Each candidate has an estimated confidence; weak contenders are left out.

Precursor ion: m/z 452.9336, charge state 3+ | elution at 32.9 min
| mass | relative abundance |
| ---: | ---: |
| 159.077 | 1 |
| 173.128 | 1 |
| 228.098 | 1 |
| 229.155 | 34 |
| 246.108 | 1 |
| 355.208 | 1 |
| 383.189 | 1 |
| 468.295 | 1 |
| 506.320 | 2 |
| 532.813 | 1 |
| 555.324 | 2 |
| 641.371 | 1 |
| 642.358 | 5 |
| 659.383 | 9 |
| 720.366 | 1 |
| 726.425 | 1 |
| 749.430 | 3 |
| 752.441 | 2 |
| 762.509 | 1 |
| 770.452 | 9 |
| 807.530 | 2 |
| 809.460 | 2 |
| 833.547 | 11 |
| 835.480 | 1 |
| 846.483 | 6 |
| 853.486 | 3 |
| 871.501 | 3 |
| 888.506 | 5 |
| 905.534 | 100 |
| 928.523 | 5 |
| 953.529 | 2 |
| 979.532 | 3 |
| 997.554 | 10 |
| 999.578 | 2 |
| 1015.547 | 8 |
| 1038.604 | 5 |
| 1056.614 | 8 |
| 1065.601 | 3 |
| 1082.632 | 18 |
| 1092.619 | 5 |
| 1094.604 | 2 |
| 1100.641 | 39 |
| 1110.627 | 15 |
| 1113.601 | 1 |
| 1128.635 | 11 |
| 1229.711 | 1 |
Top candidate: TPRISSKTGSIPL
P(correct): 0.99
Modified residues: none
Monoisotopic mass: 1355.7773 Da
Bonds covered: 9 of 12
Protein: Nuclear valosin-containing protein-like (NVL, O15381)
Location: 150-162
Observed mass: 1355.779 Da
Order not fixed by the main ion series: T1-R3, P12-L13
Ion assignments: 228.10 -> internal-TGS-H2O, 229.16 -> y2, 246.11 -> internal-TGS, 355.21 -> b3, 468.30 -> b4, 555.32 -> b5, 642.36 -> b6, 752.44 -> b7-H2O, 770.45 -> b7, 853.49 -> b8-H2O, 871.50 -> b8, 928.52 -> b9, 997.55 -> b10-H2O, 1015.55 -> b10, 1100.64 -> a11, 1110.63 -> b11-H2O, 1128.64 -> b11

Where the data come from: The biological source of the sample is Homo sapiens. Recorded for this sample: strain: C1R.B*07:02; material: B-lymphoblastoid cells; genotype: transfected with HLA-B*07:02; treatment: uninfected; extract: HLA class I peptides immunopurified with W6/32 antibody; fraction: pool 6. The workflow contained no protease digestion step. Recorded on Q Exactive.